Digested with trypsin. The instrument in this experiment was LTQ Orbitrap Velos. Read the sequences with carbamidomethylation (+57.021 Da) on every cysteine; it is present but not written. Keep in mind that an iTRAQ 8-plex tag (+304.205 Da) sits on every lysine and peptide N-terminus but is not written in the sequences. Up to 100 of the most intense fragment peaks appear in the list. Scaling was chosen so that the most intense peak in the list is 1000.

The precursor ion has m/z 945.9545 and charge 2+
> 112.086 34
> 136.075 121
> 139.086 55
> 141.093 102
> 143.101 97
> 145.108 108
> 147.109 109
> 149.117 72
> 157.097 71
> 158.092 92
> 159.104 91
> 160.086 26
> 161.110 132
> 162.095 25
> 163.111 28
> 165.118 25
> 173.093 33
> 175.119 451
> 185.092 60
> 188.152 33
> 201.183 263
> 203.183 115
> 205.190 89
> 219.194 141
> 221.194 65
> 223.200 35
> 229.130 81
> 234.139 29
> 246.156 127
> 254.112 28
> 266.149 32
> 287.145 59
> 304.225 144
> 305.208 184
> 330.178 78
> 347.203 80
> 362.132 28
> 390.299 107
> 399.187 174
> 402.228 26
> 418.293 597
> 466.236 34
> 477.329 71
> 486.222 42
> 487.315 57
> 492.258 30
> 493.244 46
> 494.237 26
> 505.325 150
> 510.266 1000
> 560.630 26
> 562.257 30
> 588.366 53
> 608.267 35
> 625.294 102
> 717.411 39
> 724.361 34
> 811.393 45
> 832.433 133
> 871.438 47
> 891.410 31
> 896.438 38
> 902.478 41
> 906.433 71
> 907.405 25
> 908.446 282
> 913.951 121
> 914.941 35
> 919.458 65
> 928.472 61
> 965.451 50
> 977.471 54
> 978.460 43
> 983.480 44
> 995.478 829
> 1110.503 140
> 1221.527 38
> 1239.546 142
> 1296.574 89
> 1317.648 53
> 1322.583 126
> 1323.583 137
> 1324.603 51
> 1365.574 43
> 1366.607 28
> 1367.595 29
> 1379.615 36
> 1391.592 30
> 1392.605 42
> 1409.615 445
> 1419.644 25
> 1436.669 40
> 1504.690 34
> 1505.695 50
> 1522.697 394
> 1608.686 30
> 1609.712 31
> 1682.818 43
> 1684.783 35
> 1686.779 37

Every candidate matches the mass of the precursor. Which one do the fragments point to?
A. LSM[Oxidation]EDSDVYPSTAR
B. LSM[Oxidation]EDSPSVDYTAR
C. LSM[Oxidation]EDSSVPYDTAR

LSM[Oxidation]EDSPSVDYTAR (B). The number of matched b and y ions is 11 for A, 14 for B and 12 for C.

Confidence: confident, 99%
Matched peaks:
175.12 → y1
246.16 → y2
347.20 → y3
510.27 → y4
625.29 → y5
724.36 → y6
811.39 → y7
908.45 → y8
995.48 → y9
1110.50 → y10
1239.55 → y11
418.29 → b1
505.33 → b2
896.44 → b5
158.09 → y1-NH3
229.13 → y2-NH3
330.18 → y3-NH3
492.26 → y4-H2O
493.24 → y4-NH3
608.27 → y5-NH3
977.47 → y9-H2O
978.46 → y9-NH3
1221.53 → y11-H2O
1322.58 → y12-CH4SO
1409.62 → y13-CH4SO
487.32 → b2-H2O
588.37 → b3-CH4SO
717.41 → b4-CH4SO
832.43 → b5-CH4SO
965.45 → b6-H2O
1317.65 → b10-CH4SO
390.30 → a1
477.33 → a2
913.95 → p-CH4SO^2+
157.10 → internal SP-CO
173.09 → internal TA
185.09 → internal SP
399.19 → internal PSVD
112.09 → imm. R-NH3
136.08 → imm. Y
1323.58 → y12-CH4SO isotope